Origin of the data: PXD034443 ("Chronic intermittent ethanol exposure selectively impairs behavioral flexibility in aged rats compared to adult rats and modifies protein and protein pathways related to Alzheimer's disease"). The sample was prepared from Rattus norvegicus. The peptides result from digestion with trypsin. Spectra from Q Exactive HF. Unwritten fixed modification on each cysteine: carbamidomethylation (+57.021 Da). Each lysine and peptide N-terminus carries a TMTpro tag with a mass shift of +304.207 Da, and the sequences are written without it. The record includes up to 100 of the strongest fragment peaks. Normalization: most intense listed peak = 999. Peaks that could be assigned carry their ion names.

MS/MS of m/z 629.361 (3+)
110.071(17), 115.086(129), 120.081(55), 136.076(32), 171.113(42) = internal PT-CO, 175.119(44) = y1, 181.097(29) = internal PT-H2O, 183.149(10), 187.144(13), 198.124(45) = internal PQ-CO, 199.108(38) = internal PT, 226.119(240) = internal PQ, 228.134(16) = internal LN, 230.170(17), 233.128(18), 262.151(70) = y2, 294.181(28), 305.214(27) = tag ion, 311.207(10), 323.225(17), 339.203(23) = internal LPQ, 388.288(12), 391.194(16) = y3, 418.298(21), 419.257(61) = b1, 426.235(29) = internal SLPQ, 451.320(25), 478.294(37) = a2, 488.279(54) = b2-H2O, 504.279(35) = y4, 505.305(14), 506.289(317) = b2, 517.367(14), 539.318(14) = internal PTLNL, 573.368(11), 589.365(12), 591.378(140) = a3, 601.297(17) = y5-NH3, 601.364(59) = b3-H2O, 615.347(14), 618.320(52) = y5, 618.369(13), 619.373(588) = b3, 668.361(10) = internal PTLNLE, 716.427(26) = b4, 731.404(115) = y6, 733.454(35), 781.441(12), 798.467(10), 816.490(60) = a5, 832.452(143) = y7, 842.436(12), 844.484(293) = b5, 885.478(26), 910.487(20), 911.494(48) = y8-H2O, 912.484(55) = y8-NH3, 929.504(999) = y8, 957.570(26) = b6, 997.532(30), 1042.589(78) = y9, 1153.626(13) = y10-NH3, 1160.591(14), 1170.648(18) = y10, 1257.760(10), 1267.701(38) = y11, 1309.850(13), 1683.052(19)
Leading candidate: NSLPQIPTLNLESR
Estimated confidence: 0.99
Modifications: only the fixed ones
Share of listed intensity explained: 85%
Cleavages seen: 13 of 13
From protein: Protein-tyrosine kinase 2-beta (Ptk2b, P70600)
Location: 374-387
Organism: Rattus norvegicus
Neutral mass: 1885.061 Da
Stretches of unproven order: none